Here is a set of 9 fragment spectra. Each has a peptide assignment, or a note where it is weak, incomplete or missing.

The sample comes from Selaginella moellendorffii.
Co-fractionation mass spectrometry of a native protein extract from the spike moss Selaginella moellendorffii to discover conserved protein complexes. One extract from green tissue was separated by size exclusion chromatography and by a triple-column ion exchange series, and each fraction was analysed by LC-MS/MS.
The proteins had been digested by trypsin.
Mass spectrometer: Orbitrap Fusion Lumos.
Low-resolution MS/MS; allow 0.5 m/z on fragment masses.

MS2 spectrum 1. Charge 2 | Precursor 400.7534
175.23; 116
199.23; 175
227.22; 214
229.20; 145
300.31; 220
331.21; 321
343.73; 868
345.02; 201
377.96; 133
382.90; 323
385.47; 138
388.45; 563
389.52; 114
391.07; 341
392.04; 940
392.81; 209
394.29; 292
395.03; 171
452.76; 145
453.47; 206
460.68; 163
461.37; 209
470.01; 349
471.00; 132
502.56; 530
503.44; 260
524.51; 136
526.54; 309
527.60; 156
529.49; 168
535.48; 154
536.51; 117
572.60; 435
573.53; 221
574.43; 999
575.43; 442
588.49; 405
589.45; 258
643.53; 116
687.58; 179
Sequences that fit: unassigned

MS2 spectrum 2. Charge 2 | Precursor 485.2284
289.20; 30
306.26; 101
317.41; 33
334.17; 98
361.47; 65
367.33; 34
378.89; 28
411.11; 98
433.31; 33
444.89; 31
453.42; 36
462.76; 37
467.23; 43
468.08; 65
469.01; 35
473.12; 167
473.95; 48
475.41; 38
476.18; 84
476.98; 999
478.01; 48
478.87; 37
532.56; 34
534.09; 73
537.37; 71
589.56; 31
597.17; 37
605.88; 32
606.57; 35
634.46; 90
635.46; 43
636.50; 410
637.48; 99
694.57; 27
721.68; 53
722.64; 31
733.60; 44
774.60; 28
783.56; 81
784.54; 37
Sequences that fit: no peptide assigned

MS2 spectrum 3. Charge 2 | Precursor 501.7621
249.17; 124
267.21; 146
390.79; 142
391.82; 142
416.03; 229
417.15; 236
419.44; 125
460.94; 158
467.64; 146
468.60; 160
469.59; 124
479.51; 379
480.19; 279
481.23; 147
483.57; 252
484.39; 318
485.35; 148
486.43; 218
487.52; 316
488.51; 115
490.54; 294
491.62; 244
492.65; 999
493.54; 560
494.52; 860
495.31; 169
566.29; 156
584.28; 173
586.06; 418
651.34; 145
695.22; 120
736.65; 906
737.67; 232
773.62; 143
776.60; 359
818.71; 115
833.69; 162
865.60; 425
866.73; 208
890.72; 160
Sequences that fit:
#1 HEGLFPFR	toss-up
Annotation:
m/z 249.17: b2-18
m/z 267.21: b2
m/z 419.44: y3
m/z 492.65: prec-18(2+)
m/z 566.29: y4 or b5-18
m/z 584.28: b5
m/z 736.65: y6
m/z 737.67: y6 iso1
m/z 865.60: y7
m/z 866.73: y7 iso1

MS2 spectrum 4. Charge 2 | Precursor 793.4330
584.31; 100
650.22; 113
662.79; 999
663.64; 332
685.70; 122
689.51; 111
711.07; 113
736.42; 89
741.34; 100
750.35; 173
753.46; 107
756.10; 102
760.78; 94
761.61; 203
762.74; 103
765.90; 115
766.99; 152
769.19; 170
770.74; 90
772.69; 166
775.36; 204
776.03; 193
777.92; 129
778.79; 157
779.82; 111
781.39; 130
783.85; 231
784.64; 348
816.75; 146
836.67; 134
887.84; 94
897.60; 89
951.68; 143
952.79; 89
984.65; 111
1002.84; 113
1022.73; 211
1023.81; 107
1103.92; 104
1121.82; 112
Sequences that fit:
#1 LQQLTDASVQEVVR	toss-up
Annotation:
m/z 584.31: b5
m/z 753.46: b7-17
m/z 784.64: prec-18(2+)

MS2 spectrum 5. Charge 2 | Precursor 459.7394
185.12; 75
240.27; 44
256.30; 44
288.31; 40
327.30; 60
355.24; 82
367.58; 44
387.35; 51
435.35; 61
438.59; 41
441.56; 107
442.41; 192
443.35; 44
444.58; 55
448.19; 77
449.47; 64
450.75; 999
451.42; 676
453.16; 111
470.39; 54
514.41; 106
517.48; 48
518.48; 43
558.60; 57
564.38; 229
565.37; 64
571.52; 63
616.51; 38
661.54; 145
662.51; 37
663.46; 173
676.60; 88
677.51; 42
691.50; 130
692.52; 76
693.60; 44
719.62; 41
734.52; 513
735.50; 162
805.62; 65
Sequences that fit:
#1 LAAVEMER	likely
Annotation:
m/z 185.12: b2
m/z 256.30: b3
m/z 355.24: b4
m/z 435.35: y3
m/z 450.75: prec-18(2+)
m/z 564.38: y4
m/z 565.37: y4 iso1
m/z 663.46: y5
m/z 734.52: y6
m/z 735.50: y6 iso1
m/z 805.62: y7

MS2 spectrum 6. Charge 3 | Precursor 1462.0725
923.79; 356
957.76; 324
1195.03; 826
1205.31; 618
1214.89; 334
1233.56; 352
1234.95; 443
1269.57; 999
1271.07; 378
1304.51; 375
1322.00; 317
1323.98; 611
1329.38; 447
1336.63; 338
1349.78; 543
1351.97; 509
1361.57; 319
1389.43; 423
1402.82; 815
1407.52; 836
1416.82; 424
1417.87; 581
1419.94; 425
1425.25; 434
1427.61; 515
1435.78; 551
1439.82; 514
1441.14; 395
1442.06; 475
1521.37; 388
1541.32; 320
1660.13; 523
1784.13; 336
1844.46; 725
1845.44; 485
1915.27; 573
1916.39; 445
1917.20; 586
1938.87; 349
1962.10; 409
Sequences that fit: no confident match

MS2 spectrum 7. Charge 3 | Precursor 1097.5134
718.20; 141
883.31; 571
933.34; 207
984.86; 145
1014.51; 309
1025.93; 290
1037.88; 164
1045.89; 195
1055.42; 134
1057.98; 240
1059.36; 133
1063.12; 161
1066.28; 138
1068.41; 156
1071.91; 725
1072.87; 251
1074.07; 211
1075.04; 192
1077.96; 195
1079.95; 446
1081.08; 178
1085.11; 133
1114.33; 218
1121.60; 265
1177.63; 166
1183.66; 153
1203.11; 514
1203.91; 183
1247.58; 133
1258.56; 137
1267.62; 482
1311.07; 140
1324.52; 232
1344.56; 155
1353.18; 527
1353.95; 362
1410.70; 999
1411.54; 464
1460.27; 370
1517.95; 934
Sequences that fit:
#1 AWDVDGNEYVDYVGSWGPAIIGHADDEVLK	toss-up
Annotation:
m/z 718.20: y6 or y14(2+)
m/z 883.31: y17(2+) or y24(3+)
m/z 1014.51: y19(2+)
m/z 1071.91: y20(2+)
m/z 1247.58: b11-17
m/z 1324.52: y24(2+)
m/z 1344.56: b25(2+)

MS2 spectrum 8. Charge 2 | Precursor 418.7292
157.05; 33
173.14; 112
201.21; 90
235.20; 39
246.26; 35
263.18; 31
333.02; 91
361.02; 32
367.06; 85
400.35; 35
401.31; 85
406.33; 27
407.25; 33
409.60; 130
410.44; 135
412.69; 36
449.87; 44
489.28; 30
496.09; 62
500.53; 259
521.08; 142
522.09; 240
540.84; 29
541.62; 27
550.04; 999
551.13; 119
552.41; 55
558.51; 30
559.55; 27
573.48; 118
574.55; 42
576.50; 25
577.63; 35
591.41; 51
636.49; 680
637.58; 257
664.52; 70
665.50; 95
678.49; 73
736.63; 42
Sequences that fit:
#1 SIFQDVK	toss-up
Annotation:
m/z 173.14: a2
m/z 201.21: b2
m/z 246.26: y2
m/z 409.60: prec-18(2+)
m/z 489.28: y4
m/z 573.48: b5-18
m/z 574.55: b5-18 iso1
m/z 591.41: b5
m/z 636.49: y5
m/z 637.58: y5 iso1

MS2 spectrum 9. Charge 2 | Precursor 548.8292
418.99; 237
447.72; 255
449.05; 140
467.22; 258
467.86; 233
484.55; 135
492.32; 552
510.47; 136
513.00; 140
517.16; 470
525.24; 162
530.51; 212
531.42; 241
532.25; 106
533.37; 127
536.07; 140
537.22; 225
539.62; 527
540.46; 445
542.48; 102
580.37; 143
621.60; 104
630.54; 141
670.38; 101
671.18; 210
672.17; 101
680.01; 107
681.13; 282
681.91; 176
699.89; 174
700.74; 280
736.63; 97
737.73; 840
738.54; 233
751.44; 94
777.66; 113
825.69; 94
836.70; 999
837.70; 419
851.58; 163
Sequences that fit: unknown